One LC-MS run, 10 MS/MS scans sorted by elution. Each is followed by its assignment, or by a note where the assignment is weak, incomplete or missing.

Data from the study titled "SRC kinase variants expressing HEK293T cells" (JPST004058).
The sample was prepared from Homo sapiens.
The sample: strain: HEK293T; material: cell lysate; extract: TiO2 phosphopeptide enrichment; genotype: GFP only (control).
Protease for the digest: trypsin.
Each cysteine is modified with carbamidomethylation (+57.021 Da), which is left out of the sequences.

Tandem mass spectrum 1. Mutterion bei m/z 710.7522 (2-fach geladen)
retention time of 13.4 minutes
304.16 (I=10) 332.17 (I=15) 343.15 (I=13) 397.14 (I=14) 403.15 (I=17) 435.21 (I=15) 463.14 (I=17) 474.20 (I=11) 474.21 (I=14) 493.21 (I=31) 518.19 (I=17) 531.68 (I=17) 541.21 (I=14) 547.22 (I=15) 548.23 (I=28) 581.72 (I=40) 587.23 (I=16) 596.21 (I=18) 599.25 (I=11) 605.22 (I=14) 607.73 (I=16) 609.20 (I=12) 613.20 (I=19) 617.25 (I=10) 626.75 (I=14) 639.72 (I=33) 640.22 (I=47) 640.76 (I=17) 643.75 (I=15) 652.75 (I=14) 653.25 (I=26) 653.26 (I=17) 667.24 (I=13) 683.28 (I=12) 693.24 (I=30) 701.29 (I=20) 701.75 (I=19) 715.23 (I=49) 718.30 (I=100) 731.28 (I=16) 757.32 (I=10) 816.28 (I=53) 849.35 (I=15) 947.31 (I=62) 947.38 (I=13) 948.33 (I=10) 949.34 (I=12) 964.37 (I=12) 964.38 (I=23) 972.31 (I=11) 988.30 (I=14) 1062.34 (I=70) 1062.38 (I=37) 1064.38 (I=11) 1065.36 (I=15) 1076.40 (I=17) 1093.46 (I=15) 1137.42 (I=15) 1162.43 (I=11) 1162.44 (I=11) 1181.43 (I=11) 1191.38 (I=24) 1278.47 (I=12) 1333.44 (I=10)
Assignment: AASEDMTS(+79.97)DEER
Reliability: 0.99
Close rivals: none
Ion assignments: 304.16 (y2) | 531.68 (y8^2) | 548.23 (y4) | 605.22 (b6) | 617.25 (y5-H3PO4) | 639.72 (y10^2) | 701.75 (precursor-H2O^2) | 715.23 (y5) | 718.30 (y6-H3PO4) | 816.28 (y6) | 849.35 (y7-H3PO4) | 947.31 (y7) | 964.37 (y8-H3PO4) | 988.30 (b9) | 1062.34 (y8) | 1191.38 (y9)

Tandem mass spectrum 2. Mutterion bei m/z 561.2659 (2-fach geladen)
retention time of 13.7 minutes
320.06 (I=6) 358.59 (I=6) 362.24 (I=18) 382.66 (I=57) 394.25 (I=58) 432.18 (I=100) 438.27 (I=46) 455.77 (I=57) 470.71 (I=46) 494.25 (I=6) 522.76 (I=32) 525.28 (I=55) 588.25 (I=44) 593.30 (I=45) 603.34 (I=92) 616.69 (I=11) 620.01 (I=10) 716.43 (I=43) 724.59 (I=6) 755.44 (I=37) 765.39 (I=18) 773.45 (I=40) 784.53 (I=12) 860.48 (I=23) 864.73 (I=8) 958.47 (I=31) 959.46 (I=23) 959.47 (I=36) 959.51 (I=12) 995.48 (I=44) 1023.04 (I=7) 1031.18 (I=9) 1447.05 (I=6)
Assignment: YSGLTAS(+79.97)SKK
Reliability: 0.65
Close rivals: YSGLT(+79.97)ASSKK, probability 0.25; YSGLTASS(+79.97)KK, probability 0.05
Same sequence; the site is what is uncertain.
Ion assignments, taking the likeliest candidate: 362.24 (y3) | 593.30 (b6) | 603.34 (y6-H3PO4) | 716.43 (y7-H3PO4) | 773.45 (y8-H3PO4) | 860.48 (y9-H3PO4) | 958.47 (y9) | 959.47 (y9 iso1)

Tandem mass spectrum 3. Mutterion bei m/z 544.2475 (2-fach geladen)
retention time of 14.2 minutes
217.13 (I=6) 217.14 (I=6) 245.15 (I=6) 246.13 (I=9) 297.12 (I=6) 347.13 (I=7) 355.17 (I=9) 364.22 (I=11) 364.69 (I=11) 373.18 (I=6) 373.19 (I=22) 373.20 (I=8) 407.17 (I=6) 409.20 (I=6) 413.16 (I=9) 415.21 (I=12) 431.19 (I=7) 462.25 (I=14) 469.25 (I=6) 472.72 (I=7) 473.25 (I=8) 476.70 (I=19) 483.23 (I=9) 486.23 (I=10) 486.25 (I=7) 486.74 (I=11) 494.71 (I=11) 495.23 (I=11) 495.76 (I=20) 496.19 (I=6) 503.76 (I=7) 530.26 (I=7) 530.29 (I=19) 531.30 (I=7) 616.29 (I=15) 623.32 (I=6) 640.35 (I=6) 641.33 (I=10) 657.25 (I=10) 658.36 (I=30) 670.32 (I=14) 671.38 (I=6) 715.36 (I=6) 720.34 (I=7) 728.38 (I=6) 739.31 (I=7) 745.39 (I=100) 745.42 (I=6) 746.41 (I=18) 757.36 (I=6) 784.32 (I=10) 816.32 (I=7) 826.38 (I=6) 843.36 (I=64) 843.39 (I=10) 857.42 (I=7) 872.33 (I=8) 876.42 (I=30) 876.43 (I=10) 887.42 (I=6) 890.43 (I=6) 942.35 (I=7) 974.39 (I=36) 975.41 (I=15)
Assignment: IMSQSQVS(+79.97)K
Reliability: 0.75
Close rivals: IMSQS(+79.97)QVSK, probability 0.20
Same sequence; the site is what is uncertain.
Ion assignments, taking the likeliest candidate: 217.14 (a2) | 373.19 (y7-H3PO4^2) | 431.19 (internal-SQSQ) | 530.29 (y5-H3PO4) | 658.36 (y6-H3PO4) | 739.31 (y6-NH3) | 745.39 (y7-H3PO4) | 757.36 (b7-NH3) | 843.36 (y7) | 843.39 (b8-H3PO4) | 876.42 (y8-H3PO4) | 974.39 (y8)

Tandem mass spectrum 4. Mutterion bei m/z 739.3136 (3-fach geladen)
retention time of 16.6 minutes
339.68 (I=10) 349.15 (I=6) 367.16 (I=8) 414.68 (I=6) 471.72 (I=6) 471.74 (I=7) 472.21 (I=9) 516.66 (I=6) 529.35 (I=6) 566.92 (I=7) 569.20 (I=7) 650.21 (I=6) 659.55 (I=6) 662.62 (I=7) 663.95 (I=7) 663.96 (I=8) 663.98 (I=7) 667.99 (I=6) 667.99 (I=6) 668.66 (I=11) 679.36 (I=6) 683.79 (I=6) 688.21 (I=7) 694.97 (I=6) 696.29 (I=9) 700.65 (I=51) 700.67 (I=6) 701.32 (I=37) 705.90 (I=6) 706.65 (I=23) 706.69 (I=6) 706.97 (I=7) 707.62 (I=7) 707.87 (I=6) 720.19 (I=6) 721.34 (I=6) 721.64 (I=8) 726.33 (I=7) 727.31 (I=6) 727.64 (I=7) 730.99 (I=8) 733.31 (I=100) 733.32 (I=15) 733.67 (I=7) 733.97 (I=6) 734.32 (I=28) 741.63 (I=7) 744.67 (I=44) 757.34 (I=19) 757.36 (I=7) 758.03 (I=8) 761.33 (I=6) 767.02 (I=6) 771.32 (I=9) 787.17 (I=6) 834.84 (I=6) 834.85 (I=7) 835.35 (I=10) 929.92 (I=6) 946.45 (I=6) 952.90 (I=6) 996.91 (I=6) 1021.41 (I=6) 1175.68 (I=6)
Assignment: EPSAYQSSTRS(+79.97)PS(+79.97)PYSRR
Reliability: 0.30
Close rivals: EPSAYQSSTRS(+79.97)PSPY(+79.97)SRR, probability 0.15; EPSAYQSSTRS(+79.97)PSPYS(+79.97)RR, probability 0.10; EPSAYQSSTRSPS(+79.97)PY(+79.97)SRR, probability 0.10; none of these, probability 0.35
Same sequence; the site is what is uncertain.
Ion assignments, taking the likeliest candidate: 339.68 (y5^2) | 367.16 (b4-H2O) | 414.68 (y6-NH3^2) | 471.72 (y7^2) | 663.95 (y16^3) | 683.79 (y10^2) | 706.65 (precursor-H3PO4^3) | 727.31 (y11^2) | 733.31 (precursor-H2O^3) | 834.85 (y13^2) | 835.35 (y13^2 iso1) | 946.45 (y16-H3PO4^2) | 1021.41 (b17^2)

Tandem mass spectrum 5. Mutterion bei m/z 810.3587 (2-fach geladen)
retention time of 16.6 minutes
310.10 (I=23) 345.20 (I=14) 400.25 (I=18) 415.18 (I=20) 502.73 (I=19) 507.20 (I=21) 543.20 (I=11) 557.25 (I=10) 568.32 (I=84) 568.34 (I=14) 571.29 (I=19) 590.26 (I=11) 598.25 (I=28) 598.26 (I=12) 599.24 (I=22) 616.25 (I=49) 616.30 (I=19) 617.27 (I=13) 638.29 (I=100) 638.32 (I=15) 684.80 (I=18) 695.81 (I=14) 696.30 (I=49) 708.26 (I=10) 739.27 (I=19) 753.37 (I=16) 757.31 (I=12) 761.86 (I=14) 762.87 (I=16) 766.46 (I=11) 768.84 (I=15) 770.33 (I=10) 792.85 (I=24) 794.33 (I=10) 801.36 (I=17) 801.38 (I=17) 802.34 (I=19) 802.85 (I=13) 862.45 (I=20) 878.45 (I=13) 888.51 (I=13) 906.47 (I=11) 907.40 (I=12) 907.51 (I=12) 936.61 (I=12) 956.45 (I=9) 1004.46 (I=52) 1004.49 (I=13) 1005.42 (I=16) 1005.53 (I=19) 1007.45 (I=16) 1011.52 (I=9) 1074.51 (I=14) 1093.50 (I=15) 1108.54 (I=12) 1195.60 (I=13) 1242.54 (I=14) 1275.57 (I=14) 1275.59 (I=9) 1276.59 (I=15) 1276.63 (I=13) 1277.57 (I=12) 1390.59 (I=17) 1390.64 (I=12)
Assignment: TQDPSSPGTT(+79.97)PPQAR
Reliability: 0.85
Close rivals: TQDPSSPGT(+79.97)TPPQAR, probability 0.15
Same sequence; the site is what is uncertain.
Ion assignments, taking the likeliest candidate: 502.73 (y9^2) | 568.32 (y5) | 598.25 (b6-H2O) | 599.24 (b6-NH3) | 616.25 (b6) | 638.29 (y12^2) | 695.81 (y13^2) | 770.33 (b8) | 801.36 (precursor-H2O^2) | 906.47 (y9-H3PO4) | 907.40 (y8) | 1004.46 (y9) | 1275.57 (y12) | 1276.59 (b13-H3PO4) | 1390.59 (y13)

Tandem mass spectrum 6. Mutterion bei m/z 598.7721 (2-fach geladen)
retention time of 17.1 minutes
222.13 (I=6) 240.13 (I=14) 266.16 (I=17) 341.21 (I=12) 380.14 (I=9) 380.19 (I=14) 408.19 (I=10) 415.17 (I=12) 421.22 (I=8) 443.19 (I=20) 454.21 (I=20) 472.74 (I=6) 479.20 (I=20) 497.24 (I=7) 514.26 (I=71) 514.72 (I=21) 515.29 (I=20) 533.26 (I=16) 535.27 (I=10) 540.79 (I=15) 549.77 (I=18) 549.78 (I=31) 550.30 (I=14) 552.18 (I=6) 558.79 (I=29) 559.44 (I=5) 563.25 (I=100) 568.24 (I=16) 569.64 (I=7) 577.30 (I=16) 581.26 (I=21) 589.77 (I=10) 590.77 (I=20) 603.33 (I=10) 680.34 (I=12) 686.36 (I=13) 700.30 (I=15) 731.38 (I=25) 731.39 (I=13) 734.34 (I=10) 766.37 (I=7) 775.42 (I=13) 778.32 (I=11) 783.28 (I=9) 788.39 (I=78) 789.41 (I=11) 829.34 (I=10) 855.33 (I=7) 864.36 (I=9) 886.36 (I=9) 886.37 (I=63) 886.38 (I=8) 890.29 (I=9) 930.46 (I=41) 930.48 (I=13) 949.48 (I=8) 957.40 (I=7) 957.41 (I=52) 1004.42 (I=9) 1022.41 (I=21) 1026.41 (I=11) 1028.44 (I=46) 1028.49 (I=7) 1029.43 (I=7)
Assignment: APAAGESLS(+79.97)GTR
Reliability: 0.65
Close rivals: APAAGESLSGT(+79.97)R, probability 0.20; APAAGES(+79.97)LSGTR, probability 0.10
Same sequence; the site is what is uncertain.
Ion assignments, taking the likeliest candidate: 240.13 (b3) | 415.17 (y7^2) | 479.20 (y9^2) | 497.24 (b6) | 514.26 (y11-H3PO4^2) | 514.72 (y10^2) | 515.29 (y5-H3PO4) | 549.78 (precursor-H3PO4^2) | 563.25 (y11^2) | 589.77 (precursor-H2O^2) | 700.30 (y6) | 731.38 (y7-H3PO4) | 766.37 (b9-H3PO4) | 788.39 (y8-H3PO4) | 829.34 (y7) | 864.36 (b9) | 886.37 (y8) | 930.46 (y10-H3PO4) | 957.41 (y9) | 1004.42 (b11-H2O) | 1022.41 (b11) | 1028.44 (y10)

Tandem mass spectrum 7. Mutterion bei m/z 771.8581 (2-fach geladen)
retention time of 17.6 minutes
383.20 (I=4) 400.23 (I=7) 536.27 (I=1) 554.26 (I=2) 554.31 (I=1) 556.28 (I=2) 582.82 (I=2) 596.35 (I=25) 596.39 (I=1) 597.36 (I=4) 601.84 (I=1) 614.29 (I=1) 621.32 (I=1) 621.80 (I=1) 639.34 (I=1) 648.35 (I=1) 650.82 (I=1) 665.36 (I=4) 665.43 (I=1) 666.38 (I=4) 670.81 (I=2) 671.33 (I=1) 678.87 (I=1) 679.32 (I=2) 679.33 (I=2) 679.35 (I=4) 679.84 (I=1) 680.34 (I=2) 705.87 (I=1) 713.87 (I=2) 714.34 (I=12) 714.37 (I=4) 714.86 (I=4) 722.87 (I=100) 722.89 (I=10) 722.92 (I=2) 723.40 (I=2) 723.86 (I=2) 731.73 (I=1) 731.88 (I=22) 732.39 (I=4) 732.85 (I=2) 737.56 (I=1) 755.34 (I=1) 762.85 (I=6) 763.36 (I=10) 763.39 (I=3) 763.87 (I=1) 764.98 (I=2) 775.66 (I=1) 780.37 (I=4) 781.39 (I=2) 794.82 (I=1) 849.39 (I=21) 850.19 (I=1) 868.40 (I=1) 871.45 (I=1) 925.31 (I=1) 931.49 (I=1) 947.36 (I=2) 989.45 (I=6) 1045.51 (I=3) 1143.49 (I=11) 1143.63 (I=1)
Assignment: DAGGPRPES(+79.97)PVPAGR
Reliability: 0.90
Close rivals: none
Ion assignments: 383.20 (y4-NH3) | 400.23 (y4) | 554.26 (b6) | 596.35 (y6) | 621.80 (y11^2) | 665.36 (y14-H3PO4^2) | 714.34 (y14^2) | 722.87 (precursor-H3PO4^2) | 762.85 (precursor-H2O^2) | 763.36 (y7) | 780.37 (b8) | 849.39 (b9-H3PO4) | 947.36 (b9) | 989.45 (y9) | 1045.51 (b11-H3PO4) | 1143.49 (b11)

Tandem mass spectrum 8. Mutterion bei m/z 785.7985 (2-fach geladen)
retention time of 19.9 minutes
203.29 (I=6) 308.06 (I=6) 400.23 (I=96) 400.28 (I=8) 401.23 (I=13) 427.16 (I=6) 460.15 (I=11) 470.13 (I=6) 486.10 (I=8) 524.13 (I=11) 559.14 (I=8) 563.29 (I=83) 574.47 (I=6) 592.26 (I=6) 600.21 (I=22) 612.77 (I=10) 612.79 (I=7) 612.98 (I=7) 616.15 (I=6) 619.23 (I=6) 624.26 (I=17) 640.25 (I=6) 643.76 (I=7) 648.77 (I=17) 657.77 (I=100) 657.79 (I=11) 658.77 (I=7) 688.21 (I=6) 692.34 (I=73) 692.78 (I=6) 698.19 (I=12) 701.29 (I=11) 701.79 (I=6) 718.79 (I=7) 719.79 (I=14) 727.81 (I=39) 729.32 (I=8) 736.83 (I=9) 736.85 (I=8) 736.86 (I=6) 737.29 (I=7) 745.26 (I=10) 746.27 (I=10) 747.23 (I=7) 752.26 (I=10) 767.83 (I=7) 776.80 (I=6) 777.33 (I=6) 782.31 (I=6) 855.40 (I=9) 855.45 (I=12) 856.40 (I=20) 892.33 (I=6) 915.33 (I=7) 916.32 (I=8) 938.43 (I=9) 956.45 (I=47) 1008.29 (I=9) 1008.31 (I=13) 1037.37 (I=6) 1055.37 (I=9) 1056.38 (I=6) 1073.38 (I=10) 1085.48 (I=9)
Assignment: ASS(+79.97)CETYEYPQR
Reliability: 0.90
Close rivals: AS(+79.97)SCETYEYPQR, probability 0.10
Same sequence; the site is what is uncertain.
Ion assignments, taking the likeliest candidate: 308.06 (b3-H2O) | 400.23 (y3) | 486.10 (b4) | 563.29 (y4) | 657.77 (y10-H3PO4^2) | 692.34 (y5) | 698.19 (b6-H2O) | 701.29 (y11-H3PO4^2) | 776.80 (precursor-H2O^2) | 855.40 (y6) | 938.43 (y7-H2O) | 956.45 (y7) | 1008.31 (b8) | 1073.38 (b9-H3PO4) | 1085.48 (y8)

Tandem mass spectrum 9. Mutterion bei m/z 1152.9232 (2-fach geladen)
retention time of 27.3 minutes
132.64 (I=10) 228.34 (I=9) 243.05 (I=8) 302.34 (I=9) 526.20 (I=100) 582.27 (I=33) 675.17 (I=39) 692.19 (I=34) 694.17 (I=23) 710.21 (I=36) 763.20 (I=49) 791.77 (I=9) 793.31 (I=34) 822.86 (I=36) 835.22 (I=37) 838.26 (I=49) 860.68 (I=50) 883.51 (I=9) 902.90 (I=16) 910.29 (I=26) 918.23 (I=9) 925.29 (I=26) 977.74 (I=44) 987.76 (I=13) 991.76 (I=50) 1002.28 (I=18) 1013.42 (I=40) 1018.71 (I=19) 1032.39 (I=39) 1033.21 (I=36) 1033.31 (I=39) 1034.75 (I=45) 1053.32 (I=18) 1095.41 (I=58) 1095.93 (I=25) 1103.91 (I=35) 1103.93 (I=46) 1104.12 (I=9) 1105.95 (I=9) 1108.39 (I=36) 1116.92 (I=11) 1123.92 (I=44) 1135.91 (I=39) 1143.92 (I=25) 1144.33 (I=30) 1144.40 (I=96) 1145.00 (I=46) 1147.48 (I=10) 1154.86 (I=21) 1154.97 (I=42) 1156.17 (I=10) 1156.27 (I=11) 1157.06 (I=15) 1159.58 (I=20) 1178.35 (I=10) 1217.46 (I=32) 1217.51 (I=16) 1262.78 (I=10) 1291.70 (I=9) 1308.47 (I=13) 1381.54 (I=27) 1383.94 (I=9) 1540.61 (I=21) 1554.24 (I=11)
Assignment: QDDS(+79.97)PSGASYGQDYDLS(+79.97)PSR
Reliability: 0.35
Close rivals: QDDS(+79.97)PSGASYGQDYDLSPS(+79.97)R, probability 0.35; none of these, probability 0.30
Same sequence; the site is what is uncertain.
Ion assignments, taking the likeliest candidate: 526.20 (y4) | 692.19 (b6-H2O) | 710.21 (b6) | 838.26 (b8) | 925.29 (b9) | 1032.39 (y8) | 1103.93 (precursor-H3PO4^2) | 1143.92 (precursor-H2O^2) | 1144.40 (precursor-NH3^2) | 1217.46 (y10)

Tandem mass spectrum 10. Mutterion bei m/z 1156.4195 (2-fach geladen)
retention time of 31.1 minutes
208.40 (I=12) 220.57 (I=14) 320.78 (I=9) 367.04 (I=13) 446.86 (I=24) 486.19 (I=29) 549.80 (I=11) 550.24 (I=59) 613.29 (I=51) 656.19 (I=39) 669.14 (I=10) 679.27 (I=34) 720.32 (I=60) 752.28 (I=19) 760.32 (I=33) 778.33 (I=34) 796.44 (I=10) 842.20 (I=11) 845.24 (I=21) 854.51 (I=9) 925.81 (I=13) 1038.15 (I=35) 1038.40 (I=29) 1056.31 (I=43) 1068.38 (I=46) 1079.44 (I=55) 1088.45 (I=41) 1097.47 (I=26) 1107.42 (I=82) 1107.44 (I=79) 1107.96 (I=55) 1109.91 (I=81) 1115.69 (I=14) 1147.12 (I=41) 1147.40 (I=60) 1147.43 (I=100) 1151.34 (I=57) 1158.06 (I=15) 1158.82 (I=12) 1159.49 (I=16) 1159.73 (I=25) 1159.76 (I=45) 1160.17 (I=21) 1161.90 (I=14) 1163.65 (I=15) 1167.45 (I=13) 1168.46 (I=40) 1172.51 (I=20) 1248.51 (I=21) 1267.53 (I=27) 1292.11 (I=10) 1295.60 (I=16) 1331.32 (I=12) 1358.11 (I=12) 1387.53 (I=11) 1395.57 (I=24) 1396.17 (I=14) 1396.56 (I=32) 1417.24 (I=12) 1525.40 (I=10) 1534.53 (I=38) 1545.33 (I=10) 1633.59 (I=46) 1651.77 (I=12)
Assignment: FGESEEVEMEVES(+79.97)DEEDDK
Reliability: 0.90
Close rivals: none
Ion assignments: 760.32 (b7-H2O) | 778.33 (b7) | 1038.40 (b9) | 1107.44 (precursor-H3PO4^2) | 1167.45 (b10) | 1248.51 (b11-H2O) | 1395.57 (b12) | 1396.56 (b12 iso1) | 1534.53 (y12) | 1633.59 (y13)